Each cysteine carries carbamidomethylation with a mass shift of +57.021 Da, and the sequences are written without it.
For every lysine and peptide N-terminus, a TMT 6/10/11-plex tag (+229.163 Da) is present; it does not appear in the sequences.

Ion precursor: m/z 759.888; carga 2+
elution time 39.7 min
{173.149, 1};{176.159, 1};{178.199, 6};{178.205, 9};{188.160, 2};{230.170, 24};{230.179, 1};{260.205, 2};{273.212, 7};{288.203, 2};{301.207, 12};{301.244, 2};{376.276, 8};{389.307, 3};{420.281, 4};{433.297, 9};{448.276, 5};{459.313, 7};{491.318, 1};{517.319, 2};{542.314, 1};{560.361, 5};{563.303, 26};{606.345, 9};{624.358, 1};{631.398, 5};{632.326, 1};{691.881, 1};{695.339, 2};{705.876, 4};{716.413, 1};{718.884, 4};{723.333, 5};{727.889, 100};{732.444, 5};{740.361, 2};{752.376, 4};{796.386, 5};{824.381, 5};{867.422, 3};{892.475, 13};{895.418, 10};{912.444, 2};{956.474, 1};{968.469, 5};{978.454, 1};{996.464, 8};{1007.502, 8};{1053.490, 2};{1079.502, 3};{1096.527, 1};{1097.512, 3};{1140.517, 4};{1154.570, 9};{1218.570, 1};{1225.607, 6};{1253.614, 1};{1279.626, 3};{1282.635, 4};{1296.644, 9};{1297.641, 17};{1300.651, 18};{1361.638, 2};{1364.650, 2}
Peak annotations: 376.276 -> y1; 624.358 -> y3; 956.474 -> y6; 1218.570 -> y8; 301.207 -> b1; 448.276 -> b2; 563.303 -> b3; 723.333 -> b4; 824.381 -> b5; 895.418 -> b6; 996.464 -> b7; 459.313 -> y2-CH4SO; 560.361 -> y3-CH4SO; 606.345 -> y3-H2O; 631.398 -> y4-CH4SO; 732.444 -> y5-CH4SO; 892.475 -> y6-CH4SO; 1007.502 -> y7-CH4SO; 1053.490 -> y7-H2O; 1154.570 -> y8-CH4SO; 978.454 -> b7-H2O; 1079.502 -> b8-CH4SO; 273.212 -> a1; 420.281 -> a2; 695.339 -> a4; 796.386 -> a5; 867.422 -> a6; 968.469 -> a7; 727.889 -> precursor-CH4SO++; 230.170 -> tag ion
Rank 1: AFDCTATM[Oxidation]K - 0.99
PTMs: oxidation on M8; Formula: C59[13C]8H109N13[15N]2O20S2; Cleavages seen: 8 of 8; Residues whose order the peaks leave open: none

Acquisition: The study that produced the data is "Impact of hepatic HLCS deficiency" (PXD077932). Derived from Mus musculus. Conditions of this sample: run type: fraction series; material: liver; genotype: Hlcs floxed; time: 24 h fasted; tmt mix: eGFP-injected control and iCre-injected Hlcs liver knockout; fraction: 4. enzyme=trypsin. The peptide ions were fragmented by HCD; the mass spectrometer was Orbitrap Fusion Lumos.